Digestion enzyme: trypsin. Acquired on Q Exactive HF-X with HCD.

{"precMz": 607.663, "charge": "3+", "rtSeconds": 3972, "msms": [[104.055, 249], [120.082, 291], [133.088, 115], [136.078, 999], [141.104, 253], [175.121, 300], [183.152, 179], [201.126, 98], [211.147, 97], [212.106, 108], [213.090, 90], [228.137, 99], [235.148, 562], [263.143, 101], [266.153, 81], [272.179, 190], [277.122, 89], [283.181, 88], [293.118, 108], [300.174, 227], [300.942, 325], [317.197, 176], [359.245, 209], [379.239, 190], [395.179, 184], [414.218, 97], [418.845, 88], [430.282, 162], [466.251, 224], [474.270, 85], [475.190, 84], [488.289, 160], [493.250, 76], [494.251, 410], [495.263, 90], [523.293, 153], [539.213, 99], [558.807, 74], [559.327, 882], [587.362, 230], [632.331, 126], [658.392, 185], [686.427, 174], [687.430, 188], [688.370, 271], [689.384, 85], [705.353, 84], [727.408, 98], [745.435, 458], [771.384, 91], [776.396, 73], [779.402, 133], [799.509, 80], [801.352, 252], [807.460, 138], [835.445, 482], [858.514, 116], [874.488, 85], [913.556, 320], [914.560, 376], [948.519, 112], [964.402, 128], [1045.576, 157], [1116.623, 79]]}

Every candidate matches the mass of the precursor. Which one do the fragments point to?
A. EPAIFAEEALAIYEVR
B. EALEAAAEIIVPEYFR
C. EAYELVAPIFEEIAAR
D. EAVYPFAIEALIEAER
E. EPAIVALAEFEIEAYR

C, peptide EAYELVAPIFEEIAAR.

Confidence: firm
Labelled peaks:
- imm F, 120.082
- imm Y, 136.078
- y1, 175.121
- y3-NH3, 300.174
- y3, 317.197
- y4, 430.282
- y8-NH3++, 466.251
- b4-H2O, 475.190
- y9++, 523.293
- y10++, 558.807
- y5, 559.327
- y6, 688.370
- b6, 705.353
- b7, 776.396
- y7, 835.445
- y8, 948.519
- y9, 1045.576
- y10, 1116.623